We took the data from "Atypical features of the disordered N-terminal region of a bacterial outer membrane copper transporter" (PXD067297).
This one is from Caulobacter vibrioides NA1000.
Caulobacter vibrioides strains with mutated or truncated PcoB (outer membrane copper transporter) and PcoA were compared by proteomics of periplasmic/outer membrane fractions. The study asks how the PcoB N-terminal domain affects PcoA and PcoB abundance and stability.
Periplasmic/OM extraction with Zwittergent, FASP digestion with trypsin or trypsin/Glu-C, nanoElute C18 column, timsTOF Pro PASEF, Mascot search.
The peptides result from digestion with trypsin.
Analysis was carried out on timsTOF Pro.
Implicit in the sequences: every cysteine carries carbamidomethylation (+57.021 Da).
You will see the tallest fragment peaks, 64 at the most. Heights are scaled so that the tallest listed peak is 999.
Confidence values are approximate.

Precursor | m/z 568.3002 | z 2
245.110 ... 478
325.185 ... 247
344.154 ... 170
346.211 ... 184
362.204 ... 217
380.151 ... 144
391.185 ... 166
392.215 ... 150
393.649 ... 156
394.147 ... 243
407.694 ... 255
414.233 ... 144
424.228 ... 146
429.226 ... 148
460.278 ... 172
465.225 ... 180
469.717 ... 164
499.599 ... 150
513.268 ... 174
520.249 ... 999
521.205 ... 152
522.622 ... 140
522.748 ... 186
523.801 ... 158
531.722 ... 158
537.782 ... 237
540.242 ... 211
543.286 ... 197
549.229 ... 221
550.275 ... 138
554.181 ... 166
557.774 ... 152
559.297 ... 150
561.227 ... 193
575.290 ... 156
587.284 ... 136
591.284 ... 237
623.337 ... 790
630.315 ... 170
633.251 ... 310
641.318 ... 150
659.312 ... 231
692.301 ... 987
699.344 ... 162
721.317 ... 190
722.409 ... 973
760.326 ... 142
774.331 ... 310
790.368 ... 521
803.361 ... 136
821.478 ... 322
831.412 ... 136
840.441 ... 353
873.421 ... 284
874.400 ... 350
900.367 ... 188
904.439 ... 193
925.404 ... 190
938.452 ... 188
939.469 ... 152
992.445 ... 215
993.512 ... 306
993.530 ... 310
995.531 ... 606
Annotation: {"245.110": "y2-NH3", "460.278": "y4", "513.268": "b6", "559.297": "p-H2O^2+", "623.337": "y5", "722.409": "y6", "821.478": "y7", "993.530": "y9"}
ID: AAGDVVYVVDK
Reliability: 99%
PTMs: none
Elemental formula: C51H82N12O17
Theoretical neutral mass: 1134.5921 Da
Mass error: -5.5 ppm
Backbone bonds with an ion: 5 of 10
Measured neutral mass: 1134.586 Da
Stretches of unproven order: G3-D4, V8-K11